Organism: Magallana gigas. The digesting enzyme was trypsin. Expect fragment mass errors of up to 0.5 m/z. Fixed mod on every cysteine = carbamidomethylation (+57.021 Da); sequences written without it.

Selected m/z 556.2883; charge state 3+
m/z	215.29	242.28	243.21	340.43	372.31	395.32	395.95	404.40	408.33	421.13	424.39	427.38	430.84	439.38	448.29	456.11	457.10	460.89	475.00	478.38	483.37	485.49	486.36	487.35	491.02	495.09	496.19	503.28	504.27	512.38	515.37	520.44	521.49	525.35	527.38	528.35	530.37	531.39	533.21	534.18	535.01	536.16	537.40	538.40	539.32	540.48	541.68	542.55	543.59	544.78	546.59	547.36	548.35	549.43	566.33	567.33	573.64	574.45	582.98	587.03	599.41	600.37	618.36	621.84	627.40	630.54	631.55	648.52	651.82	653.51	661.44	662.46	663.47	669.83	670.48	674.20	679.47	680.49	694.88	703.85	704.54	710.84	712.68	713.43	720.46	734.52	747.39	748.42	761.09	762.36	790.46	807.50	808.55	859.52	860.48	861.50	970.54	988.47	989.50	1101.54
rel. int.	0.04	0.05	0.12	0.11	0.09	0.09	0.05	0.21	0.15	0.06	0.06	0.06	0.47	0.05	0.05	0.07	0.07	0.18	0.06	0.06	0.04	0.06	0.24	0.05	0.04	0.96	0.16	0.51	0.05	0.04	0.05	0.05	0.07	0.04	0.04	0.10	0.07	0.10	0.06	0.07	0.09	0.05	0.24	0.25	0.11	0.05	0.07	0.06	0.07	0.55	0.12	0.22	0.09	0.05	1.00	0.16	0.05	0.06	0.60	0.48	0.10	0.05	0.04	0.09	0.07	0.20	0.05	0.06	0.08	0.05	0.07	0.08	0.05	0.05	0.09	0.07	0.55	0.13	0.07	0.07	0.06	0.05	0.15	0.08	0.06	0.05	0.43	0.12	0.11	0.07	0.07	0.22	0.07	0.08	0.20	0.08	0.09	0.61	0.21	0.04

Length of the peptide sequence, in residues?
Peptide length = 14 residues.

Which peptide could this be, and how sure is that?
LEEMPFLQIASFNK
Certainty: high, 99%
Runners-up: -

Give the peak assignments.
y3 = 408.33; y5 = 566.33; y6 = 679.47; y6^2+ = 340.43; y7 = 807.50; y7^2+ = 404.40; y8^2+ = 460.89; y10^2+ = 582.98; y11^2+ = 648.52; b2 = 243.21; b3 = 372.31; b4 = 503.28; b6 = 747.39; b7 = 860.48; b7^2+ = 430.84; b8 = 988.47; b8^2+ = 495.09; b9 = 1101.54; b10^2+ = 587.03; b11^2+ = 630.54; b13^2+ = 761.09; y6-H2O = 661.44; y7-H2O^2+ = 395.32; b8-H2O = 970.54; b4 13C = 504.27; y5 13C = 567.33; y6 13C = 680.49; b6 13C = 748.42; y7 13C = 808.55; b7 13C = 861.50; b8 13C = 989.50